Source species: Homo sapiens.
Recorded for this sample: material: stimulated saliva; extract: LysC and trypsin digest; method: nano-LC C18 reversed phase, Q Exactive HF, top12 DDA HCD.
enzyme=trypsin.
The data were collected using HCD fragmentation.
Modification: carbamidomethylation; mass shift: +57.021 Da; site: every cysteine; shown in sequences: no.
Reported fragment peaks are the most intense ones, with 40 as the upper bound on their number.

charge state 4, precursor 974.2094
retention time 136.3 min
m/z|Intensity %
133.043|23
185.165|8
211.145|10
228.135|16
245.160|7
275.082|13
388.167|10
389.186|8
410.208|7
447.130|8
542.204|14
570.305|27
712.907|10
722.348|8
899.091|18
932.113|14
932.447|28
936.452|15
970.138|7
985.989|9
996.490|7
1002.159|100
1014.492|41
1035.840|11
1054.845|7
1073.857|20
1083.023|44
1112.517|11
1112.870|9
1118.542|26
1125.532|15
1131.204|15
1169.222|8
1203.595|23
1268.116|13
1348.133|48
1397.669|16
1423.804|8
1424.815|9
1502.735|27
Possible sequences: {"GGICNGDGGTPLVCEGLAHGVASFSLGPCGRGPDFFTR as its M+1 isotope": "probable"}
Mods: only the fixed ones; Theoretical neutral mass: 3891.7879 Da; Bonds covered: 17 of 37; Species: Homo sapiens
Explained peaks: 133.043 = imm(C(cam)), 211.145 = internal PL, 228.135 = b3, 275.082 = internal CN, 388.167 = b4, 447.130 = internal CNGD, 542.204 = b6-NH3, 570.305 = y4, 722.348 = y20³⁺, 899.091 = y25³⁺, 932.113 = y26³⁺, 932.447 = y26³⁺ iso1, 936.452 = y17²⁺, 985.989 = y18²⁺, 1002.159 = y28³⁺, 1014.492 = y19²⁺, 1035.840 = y29³⁺, 1054.845 = y30³⁺, 1073.857 = y31³⁺, 1083.023 = y20²⁺, 1118.542 = y21²⁺, 1131.204 = y33³⁺, 1169.222 = y34³⁺, 1203.595 = y23²⁺, 1268.116 = y24²⁺, 1348.133 = y25²⁺, 1397.669 = y26²⁺, 1502.735 = y28²⁺